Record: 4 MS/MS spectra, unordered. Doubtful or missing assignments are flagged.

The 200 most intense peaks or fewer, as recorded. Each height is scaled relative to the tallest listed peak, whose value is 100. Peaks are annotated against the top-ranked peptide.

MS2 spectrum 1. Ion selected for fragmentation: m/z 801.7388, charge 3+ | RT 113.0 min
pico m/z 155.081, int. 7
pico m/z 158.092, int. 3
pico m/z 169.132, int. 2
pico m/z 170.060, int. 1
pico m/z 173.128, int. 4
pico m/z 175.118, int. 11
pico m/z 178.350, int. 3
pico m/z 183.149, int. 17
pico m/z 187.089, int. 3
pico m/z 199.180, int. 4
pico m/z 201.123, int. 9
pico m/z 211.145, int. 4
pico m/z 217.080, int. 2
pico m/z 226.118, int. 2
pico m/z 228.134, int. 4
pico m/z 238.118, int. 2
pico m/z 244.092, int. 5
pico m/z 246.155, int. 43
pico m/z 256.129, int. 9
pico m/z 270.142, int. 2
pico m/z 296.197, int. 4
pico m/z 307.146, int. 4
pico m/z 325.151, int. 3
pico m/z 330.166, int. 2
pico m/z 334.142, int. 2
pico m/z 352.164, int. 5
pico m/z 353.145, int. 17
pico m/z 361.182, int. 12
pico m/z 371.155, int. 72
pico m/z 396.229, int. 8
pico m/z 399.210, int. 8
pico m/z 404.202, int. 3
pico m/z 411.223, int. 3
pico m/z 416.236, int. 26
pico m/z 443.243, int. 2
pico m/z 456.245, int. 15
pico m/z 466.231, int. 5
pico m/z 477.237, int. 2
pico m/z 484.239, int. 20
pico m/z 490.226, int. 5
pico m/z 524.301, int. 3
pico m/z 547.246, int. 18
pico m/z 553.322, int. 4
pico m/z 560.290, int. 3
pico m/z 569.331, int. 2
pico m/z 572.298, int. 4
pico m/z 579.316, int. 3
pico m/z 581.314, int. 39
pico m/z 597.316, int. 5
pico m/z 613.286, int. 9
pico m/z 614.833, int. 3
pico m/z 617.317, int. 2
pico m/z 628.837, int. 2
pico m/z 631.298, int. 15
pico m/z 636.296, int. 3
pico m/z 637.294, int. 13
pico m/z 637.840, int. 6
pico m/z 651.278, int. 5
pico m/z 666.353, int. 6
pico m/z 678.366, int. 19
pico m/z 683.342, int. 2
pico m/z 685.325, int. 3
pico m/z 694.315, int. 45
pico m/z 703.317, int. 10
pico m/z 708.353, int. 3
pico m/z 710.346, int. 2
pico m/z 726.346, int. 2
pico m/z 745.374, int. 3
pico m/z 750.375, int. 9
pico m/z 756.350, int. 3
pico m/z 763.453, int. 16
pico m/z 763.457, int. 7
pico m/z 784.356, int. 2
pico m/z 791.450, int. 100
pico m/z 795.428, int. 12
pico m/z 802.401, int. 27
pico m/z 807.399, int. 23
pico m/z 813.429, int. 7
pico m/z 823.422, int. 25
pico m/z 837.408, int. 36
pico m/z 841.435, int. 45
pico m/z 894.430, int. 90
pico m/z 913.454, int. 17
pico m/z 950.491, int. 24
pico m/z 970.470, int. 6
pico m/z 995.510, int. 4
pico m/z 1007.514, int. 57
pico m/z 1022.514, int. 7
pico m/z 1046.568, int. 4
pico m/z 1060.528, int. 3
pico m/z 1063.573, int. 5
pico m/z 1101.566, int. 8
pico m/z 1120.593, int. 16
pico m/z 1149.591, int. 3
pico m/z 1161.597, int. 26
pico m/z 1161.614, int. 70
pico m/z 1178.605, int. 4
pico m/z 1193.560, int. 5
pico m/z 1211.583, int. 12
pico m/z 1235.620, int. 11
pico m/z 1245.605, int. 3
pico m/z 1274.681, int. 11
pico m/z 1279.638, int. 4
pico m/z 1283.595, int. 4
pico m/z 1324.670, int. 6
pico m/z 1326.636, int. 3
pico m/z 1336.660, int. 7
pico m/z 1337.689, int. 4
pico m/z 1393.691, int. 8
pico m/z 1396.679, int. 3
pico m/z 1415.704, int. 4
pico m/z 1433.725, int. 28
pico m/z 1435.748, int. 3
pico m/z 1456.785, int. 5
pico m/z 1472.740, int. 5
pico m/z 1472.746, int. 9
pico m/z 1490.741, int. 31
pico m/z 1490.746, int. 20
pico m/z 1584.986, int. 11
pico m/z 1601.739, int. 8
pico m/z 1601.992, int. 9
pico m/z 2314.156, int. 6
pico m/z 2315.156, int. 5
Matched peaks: no ion series assigned
Peptide call: no reliable match
Observed mass: 2402.195 Da

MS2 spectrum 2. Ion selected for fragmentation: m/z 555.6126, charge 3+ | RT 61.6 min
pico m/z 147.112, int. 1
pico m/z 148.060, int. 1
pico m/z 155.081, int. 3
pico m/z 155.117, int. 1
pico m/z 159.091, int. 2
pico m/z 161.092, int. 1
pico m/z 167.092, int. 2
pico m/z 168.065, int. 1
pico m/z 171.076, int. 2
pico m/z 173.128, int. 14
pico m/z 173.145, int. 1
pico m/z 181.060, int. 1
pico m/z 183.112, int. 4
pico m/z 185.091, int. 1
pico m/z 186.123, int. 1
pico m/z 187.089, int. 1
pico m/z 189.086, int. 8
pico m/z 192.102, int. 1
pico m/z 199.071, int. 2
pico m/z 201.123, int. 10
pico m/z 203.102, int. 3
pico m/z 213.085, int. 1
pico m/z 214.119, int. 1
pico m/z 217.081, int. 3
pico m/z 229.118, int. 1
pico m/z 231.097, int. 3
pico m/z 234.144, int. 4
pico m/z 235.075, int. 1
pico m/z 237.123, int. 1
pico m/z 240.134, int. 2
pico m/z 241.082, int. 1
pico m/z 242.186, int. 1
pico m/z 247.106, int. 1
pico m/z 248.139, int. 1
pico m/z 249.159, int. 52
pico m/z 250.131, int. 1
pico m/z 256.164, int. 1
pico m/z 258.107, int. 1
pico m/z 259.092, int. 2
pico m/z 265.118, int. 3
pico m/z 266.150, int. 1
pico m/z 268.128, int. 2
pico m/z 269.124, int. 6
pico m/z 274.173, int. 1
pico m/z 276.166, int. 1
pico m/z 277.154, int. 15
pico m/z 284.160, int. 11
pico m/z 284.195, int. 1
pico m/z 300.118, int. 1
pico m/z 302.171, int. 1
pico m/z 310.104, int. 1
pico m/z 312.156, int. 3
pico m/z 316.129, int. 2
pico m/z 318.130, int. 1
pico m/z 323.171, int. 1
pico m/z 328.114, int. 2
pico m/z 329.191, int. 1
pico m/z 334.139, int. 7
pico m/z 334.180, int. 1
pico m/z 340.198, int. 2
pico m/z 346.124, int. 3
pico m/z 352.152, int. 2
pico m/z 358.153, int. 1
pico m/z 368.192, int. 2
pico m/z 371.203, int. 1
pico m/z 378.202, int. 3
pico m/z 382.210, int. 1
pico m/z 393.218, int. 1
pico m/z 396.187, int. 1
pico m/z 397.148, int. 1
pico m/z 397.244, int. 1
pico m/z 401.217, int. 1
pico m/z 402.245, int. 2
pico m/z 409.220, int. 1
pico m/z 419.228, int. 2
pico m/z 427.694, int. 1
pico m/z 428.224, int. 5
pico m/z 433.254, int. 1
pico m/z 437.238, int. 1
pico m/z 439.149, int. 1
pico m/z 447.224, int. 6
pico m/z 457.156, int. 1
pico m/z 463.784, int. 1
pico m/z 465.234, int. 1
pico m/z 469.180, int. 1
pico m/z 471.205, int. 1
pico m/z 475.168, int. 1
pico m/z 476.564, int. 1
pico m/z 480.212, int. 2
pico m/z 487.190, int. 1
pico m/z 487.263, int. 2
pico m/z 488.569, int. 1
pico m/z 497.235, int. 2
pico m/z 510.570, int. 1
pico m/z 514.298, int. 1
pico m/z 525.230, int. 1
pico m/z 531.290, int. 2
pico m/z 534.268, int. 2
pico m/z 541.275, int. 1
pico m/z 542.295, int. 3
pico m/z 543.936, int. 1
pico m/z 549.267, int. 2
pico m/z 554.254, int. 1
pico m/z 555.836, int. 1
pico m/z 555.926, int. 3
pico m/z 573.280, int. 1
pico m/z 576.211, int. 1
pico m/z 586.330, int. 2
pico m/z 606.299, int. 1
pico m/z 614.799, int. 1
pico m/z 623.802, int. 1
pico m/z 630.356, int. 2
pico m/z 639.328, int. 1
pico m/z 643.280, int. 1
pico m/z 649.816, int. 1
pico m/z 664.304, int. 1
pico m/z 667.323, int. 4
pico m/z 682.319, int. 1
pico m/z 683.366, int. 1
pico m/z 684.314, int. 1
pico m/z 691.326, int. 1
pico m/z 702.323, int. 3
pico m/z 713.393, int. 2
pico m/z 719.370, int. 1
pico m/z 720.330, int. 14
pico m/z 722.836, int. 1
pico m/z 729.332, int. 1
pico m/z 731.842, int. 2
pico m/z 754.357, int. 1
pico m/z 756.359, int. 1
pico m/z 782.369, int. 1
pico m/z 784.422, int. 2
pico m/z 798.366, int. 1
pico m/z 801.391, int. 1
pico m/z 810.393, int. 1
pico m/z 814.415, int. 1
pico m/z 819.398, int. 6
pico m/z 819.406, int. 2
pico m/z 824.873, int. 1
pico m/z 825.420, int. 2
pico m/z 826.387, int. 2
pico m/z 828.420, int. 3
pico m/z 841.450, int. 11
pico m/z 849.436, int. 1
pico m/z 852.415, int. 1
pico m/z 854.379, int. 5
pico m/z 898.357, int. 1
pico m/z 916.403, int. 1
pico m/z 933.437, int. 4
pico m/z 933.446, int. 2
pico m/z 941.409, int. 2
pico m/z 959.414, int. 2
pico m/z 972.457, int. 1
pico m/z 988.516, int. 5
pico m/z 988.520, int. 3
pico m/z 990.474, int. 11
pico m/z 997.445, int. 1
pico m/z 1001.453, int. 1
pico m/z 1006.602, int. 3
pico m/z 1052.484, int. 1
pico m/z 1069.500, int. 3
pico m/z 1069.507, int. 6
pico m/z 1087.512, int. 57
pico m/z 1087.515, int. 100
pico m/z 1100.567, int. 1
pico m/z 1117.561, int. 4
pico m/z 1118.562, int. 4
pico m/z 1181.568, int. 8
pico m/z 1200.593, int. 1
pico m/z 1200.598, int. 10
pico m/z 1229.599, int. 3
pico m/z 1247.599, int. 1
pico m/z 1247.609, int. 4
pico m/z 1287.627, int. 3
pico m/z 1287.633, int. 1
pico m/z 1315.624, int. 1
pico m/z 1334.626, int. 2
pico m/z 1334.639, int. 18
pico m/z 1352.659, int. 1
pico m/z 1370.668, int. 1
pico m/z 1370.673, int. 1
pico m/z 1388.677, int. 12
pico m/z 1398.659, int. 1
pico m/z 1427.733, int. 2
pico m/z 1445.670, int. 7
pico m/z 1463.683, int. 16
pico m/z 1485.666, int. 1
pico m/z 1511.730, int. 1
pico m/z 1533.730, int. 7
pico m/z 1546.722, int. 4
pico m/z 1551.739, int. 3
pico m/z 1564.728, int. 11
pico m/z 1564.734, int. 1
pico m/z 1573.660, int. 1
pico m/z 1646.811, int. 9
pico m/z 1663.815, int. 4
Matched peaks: 147.112 [y1], 234.144 [y2], 371.203 [y3], 534.268 [y4], 720.330 [y5], 819.398 [y6], 933.446 [y7], 1087.515 [y9], 1200.598 [y10], 1287.627 [y11], 1388.677 [y12], 1551.739 [y13], 277.154 [b2], 378.202 [b3], 465.234 [b4], 702.323 [y5-H2O], 352.152 [y5-NH3^2], 801.391 [y6-H2O], 972.457 [y8-H2O], 1069.507 [y9-H2O], 1370.668 [y12-H2O], 1533.730 [y13-H2O], 447.224 [b4-H2O], 828.420 [b8-H2O], 249.159 [a2], 437.238 [a4], 155.081 [int. PG], 161.092 [int. TS-CO], 171.076 [int. TS-H2O], 173.128 [int. SI-CO], 183.112 [int. SI-H2O], 186.123 [int. NV-CO], 189.086 [int. TS], 201.123 [int. SI], 214.119 [int. NV], 237.123 [int. YT-CO], 247.106 [int. YT-H2O], 265.118 [int. YT], 269.124 [int. PGN], 284.160 [int. TSI-H2O], 302.171 [int. TSI], 368.192 [int. PGNV], 382.210 [int. IPGN], 469.180 [int. E[+57.0215]YH-H2O], 487.190 [int. E[+57.0215]YH], 554.254 [int. PGNVE[+57.0215]]
Peptide call: LYTSIPGNVE[+57.0215]YHSK
Confidence: tentative, 60%
Lower-ranked matches: LYTSIPGNVEYH[+57.0215]SK - doubtful, 30%
The peaks do not settle the modification site.
Observed mass: 1663.816 Da

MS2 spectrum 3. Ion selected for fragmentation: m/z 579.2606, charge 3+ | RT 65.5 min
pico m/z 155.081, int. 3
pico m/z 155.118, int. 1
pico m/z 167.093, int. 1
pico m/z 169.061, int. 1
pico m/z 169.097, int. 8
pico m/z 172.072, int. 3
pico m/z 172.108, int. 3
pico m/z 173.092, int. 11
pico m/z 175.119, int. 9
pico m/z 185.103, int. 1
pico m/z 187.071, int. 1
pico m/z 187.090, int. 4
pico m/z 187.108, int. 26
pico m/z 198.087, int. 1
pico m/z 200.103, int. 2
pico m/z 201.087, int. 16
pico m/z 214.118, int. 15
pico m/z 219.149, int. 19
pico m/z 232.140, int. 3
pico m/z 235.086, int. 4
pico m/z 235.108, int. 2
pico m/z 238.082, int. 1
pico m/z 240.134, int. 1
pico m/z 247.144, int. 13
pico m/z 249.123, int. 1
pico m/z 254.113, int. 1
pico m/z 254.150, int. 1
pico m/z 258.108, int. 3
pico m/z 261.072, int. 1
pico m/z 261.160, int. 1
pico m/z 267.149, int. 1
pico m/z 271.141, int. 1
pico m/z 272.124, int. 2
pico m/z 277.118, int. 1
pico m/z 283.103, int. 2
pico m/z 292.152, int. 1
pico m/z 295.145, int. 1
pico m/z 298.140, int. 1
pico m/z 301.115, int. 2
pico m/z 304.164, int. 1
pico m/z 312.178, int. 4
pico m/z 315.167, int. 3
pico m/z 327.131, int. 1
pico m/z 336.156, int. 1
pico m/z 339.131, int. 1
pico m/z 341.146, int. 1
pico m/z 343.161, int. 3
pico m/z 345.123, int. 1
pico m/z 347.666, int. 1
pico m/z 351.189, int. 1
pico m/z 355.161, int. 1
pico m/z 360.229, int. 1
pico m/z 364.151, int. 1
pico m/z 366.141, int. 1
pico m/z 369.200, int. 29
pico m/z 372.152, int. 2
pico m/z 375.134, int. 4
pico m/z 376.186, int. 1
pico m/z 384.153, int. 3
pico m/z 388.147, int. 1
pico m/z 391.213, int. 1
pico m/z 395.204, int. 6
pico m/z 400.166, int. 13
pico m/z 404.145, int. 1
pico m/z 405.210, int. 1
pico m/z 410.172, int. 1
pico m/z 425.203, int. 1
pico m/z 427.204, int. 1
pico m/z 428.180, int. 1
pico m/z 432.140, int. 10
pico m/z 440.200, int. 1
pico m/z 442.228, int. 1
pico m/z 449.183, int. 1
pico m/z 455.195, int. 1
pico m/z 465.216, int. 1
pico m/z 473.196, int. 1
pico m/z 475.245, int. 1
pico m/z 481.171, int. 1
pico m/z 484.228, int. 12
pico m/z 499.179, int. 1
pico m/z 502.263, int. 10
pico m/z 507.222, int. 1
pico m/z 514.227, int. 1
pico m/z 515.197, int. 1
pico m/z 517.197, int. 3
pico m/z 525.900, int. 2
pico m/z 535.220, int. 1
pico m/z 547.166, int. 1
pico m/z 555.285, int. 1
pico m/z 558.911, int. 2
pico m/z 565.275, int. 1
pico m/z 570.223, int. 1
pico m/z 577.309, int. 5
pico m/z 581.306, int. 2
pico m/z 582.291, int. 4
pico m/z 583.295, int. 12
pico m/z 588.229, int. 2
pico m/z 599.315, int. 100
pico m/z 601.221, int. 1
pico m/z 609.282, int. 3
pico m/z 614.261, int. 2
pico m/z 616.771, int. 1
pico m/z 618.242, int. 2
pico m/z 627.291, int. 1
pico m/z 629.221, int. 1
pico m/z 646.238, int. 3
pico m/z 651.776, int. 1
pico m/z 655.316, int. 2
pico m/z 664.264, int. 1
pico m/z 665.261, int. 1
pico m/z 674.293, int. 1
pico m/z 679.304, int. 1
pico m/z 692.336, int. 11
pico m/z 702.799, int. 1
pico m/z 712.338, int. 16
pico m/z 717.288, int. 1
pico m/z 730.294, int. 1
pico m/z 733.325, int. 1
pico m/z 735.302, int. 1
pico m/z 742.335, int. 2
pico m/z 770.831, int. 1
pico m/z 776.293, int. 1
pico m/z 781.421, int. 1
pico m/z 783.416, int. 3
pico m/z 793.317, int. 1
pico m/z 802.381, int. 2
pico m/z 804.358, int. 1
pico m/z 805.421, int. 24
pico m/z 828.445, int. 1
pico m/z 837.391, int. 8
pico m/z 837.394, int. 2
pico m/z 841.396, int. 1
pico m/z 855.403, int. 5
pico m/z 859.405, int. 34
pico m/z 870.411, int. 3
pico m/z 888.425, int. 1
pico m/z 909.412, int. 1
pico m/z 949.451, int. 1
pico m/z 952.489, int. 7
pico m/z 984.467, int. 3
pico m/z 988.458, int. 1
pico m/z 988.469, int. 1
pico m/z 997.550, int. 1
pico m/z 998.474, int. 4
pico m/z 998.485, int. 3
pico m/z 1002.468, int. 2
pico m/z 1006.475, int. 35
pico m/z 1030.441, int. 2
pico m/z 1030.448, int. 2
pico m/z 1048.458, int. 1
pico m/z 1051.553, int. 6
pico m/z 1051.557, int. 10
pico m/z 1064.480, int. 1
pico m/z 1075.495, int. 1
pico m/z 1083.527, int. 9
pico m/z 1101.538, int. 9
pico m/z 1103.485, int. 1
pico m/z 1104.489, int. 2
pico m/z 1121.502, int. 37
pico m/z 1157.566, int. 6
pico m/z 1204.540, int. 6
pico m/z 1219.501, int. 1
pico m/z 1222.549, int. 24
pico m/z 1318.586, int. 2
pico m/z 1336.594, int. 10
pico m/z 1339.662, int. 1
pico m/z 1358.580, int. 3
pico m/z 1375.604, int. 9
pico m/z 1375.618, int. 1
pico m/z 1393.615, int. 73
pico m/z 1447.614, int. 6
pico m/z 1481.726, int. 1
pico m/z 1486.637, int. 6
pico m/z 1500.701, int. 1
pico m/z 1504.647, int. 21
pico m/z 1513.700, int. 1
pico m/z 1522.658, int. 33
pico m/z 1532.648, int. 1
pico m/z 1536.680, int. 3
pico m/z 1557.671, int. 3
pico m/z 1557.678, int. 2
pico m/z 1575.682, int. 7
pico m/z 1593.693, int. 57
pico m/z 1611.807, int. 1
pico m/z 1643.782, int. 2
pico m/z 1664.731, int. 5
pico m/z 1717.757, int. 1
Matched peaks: 175.119 [y1], 369.200 [y2], 185.103 [y2^2], 484.228 [y3], 583.295 [y4], 292.152 [y4^2], 712.338 [y5], 859.405 [y6], 1006.475 [y7], 1121.502 [y8], 1222.549 [y9], 1336.594 [y10], 1393.615 [y11], 1522.658 [y12], 1593.693 [y13], 1664.731 [y14], 214.118 [b3], 343.161 [b4], 514.227 [b6], 730.294 [b8], 351.189 [y2-H2O], 347.666 [y5-H2O^2], 841.396 [y6-H2O], 988.469 [y7-H2O], 1103.485 [y8-H2O], 1204.540 [y9-H2O], 1318.586 [y10-H2O], 1375.604 [y11-H2O], 1504.647 [y12-H2O], 1575.682 [y13-H2O], 315.167 [a4], 169.061 [int. EG-H2O], 172.072 [int. GN], 173.092 [int. AE-CO], 187.071 [int. EG], 201.087 [int. AE], 249.123 [int. FE-CO], 254.113 [int. AAE-H2O], 258.108 [int. AEG], 267.149 [int. FF-CO], 272.124 [int. AAE], 277.118 [int. FE], 283.103 [int. EGN-H2O], 295.145 [int. FF], 301.115 [int. EGN], 364.151 [int. TDF], 372.152 [int. AEGN], 376.186 [int. FEV], 388.147 [int. GNTD], 410.172 [int. DFF]
Peptide call: AAAEGNTDFFEVDH[+57.0215]R
Confidence: leaning, 75%
Observed mass: 1734.760 Da

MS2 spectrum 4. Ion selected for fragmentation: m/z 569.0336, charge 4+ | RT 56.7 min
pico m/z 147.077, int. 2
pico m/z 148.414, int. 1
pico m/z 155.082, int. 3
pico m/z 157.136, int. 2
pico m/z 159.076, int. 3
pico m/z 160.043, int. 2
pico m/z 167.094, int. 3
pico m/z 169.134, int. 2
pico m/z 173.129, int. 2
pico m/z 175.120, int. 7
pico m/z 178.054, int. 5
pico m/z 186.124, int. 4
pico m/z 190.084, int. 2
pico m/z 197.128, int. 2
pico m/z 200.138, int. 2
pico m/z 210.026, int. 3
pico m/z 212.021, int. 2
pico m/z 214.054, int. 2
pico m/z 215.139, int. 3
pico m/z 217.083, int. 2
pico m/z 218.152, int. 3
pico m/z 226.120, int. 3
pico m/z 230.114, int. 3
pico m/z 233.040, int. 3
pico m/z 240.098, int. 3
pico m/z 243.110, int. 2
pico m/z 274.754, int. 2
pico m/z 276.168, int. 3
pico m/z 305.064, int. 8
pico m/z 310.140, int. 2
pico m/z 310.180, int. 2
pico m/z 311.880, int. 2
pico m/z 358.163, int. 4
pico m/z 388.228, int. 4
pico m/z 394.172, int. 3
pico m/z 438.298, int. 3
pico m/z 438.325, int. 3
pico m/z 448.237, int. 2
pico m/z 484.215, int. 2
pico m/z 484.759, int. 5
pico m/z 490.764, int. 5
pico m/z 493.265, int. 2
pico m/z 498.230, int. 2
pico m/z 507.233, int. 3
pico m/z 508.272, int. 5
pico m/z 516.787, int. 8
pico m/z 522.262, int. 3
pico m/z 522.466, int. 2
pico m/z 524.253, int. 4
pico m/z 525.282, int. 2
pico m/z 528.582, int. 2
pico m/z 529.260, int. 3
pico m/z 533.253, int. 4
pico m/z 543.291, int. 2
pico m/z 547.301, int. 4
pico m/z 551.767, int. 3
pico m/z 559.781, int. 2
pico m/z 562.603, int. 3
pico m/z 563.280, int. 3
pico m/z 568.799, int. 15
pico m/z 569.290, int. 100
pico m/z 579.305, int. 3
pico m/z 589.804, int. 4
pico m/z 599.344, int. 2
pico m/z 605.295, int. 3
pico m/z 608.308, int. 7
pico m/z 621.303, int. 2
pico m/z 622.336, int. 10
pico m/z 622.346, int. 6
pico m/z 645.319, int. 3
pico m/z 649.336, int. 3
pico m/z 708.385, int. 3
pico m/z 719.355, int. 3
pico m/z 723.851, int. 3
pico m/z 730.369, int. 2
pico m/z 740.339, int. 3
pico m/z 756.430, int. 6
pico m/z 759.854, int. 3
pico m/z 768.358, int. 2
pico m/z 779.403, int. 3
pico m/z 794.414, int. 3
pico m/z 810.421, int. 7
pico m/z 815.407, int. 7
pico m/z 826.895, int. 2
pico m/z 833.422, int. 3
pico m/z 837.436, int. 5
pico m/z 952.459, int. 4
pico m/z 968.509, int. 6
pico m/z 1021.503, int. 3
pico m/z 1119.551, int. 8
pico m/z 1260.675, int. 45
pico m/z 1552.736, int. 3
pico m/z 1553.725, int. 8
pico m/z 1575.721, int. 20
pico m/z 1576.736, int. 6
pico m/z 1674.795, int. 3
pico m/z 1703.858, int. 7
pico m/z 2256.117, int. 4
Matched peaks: 175.120 [y1], 388.228 [y3], 525.282 [y4], 622.346 [y5], 1575.721 [y13], 1674.795 [y14], 599.344 [b5], 719.355 [b12^2], 1552.736 [b13], 508.272 [y4-NH3], 768.358 [b13-NH3^2], 1576.736 [y13 isotope]
Peptide call: KLEDIVPSSH[+57.0215]NC[+57.0215]DVPHVNR
Confidence: doubtful, 20%
Lower-ranked matches: [+57.0215]-KLEDIVPSSHNC[+57.0215]DVPHVNR - doubtful, 10%
The peaks do not settle the modification site.
Observed mass: 2272.105 Da

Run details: The sample material stems from Arabidopsis thaliana. The enzyme used for digestion was trypsin. MS2 fragmentation method: HCD.